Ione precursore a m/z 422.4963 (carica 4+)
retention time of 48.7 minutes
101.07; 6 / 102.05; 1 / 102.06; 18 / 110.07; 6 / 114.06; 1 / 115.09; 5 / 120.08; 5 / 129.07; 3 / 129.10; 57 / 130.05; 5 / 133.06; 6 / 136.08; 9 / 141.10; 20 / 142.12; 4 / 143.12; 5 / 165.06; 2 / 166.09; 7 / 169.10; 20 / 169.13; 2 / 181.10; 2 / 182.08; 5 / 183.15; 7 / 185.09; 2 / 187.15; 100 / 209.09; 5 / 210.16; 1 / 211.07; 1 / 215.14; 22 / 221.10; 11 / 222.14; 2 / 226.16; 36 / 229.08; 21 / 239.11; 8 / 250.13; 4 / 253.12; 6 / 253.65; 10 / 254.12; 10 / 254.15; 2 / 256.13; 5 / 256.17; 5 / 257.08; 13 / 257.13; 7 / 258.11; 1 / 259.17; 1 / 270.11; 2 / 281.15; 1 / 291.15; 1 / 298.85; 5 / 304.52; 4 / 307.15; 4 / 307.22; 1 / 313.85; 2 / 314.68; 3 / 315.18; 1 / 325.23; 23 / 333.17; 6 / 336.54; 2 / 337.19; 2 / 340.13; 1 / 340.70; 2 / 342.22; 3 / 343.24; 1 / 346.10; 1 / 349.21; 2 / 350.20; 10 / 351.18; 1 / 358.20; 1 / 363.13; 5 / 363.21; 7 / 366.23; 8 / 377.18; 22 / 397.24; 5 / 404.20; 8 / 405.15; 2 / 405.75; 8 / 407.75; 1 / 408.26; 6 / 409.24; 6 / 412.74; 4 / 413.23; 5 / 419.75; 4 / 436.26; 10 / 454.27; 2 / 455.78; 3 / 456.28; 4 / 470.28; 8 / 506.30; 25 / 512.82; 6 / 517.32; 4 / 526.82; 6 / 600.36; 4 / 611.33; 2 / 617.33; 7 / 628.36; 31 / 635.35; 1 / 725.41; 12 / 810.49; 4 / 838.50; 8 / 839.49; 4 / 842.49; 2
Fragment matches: 101.07 -> imm. Q, 102.06 -> imm. E, 136.08 -> imm. Y, 182.08 -> y1, 187.15 -> a2, 215.14 -> b2, 253.65 -> y4^2, 281.15 -> y2, 313.85 -> b9^3, 325.23 -> internal-PKV, 409.24 -> y3, 412.74 -> b8-H2O^2, 413.23 -> b8-NH3^2, 454.27 -> internal-EPKV, 470.28 -> b9^2, 506.30 -> y4, 526.82 -> b10^2, 617.33 -> y5-H2O, 635.35 -> y5, 842.49 -> b8
Assignment: TISKARGQPLEPKVY, 99%
Modifications: none; Theoretical neutral mass: 1685.9465 Da; Bonds covered: 8 of 14; Neutral mass: 1685.956 Da; Peptide ends: one end was not made by the enzyme; Stretches of unproven order: T1-I2, S3-Q8

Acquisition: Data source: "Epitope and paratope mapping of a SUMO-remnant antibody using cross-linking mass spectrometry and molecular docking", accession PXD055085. The sample was obtained from Oryctolagus sp. 'Rabbit_OD'. Cleavage enzyme: chymotrypsin.